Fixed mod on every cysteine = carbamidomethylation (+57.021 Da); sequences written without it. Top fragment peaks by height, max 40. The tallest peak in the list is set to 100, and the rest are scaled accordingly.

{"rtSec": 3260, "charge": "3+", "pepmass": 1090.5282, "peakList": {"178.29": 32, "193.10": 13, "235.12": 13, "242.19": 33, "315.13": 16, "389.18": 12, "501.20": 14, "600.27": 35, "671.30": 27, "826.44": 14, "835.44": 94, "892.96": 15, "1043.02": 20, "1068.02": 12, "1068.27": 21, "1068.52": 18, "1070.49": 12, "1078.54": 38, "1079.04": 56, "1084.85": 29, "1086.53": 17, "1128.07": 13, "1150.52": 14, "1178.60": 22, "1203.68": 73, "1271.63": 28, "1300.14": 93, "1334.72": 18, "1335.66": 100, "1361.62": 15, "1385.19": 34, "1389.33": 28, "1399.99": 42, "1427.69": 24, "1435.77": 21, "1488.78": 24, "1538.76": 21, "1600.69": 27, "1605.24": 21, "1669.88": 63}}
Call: unknown
Precursor neutral mass: 3268.563 Da

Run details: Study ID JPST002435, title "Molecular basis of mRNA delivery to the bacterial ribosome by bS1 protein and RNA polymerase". The sample material stems from Escherichia coli. The proteins were cleaved with trypsin. Fragmentation was carried out by HCD, with Orbitrap Fusion Lumos as the instrument.